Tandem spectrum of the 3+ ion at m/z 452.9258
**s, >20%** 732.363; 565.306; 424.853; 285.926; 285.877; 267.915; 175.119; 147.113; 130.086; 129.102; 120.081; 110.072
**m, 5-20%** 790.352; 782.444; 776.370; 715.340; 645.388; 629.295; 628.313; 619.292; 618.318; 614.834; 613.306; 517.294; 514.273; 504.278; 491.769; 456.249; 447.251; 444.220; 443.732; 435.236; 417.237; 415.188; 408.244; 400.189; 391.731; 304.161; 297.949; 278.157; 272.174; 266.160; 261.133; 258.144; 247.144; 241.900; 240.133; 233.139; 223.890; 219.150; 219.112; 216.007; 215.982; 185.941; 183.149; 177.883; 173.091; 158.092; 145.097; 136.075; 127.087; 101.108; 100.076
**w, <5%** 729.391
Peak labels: 101.108 a1, 110.072 immonium H, 120.081 immonium F, 129.102 y1-H2O, 130.086 y1-NH3, 147.113 y1, 258.144 y2-NH3, 391.731 y6²⁺, 447.251 precursor-NH3³⁺, 456.249 y7²⁺, 491.769 y8²⁺, 517.294 y4, 565.306 y9²⁺, 614.834 y10²⁺, 645.388 y5, 782.444 y6
Proposed sequence: KVFAEHKEIQK - 0.99
Mass error: -0.4 ppm; Intensity explained: 35%; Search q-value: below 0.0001; Protein match: Anterior gradient protein 2 homolog (Agr2, O88312); Position in protein: 89-99; Precursor neutral mass: 1355.756 Da; Order taken from the database: E8-Q10

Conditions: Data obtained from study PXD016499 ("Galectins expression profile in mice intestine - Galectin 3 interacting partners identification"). The origin of the sample is Mus musculus. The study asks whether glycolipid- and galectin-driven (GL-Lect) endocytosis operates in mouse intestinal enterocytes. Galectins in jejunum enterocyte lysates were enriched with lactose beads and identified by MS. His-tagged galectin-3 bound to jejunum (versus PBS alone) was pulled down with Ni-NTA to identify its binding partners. Recorded for this sample: strain: C57BL/6; material: jejunum enterocytes. The enzyme used for digestion was trypsin. The technique used to fragment the peptides was HCD.